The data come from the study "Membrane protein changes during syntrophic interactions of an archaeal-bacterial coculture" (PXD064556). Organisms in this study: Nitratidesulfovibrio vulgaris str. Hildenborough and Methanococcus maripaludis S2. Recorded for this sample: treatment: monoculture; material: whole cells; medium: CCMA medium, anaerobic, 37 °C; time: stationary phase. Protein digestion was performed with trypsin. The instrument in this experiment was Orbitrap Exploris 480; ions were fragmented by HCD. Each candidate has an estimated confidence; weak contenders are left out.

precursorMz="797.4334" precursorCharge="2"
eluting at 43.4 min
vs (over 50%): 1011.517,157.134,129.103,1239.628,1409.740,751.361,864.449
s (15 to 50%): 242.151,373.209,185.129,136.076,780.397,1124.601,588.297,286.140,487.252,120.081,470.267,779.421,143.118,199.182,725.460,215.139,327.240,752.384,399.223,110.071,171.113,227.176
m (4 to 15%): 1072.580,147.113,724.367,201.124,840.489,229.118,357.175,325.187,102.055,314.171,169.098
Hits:
1. AIGLDIFLYTNPEK [high]
Modified residues: none; Formula: C75H116N16O22; Intensity explained: 79%; Bonds covered: 11 of 13; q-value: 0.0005; Protein match: Tungsten containing formylmethanofuran dehydrogenase, subunit A (fwdA, Q6LXU8); Organism: Methanococcus maripaludis; Observed mass: 1592.852 Da; Specificity: one end was not made by the enzyme; Residues whose order the peaks leave open: A1-I2, P12-E13
Peak identities:
102.055 → imm(E)
120.081 → imm(F)
129.103 → y1-H2O
136.076 → imm(Y)
143.118 → int IG-CO
147.113 → y1
157.134 → a2
171.113 → int IG
185.129 → b2
201.124 → int LD-CO
229.118 → int LD
242.151 → b3
286.140 → int GLD
373.209 → y3
399.223 → int IGLD
470.267 → b5
487.252 → y4
588.297 → y5
751.361 → y6
864.449 → y7
1011.517 → y8
1124.601 → y9
1239.628 → y10
1409.740 → y12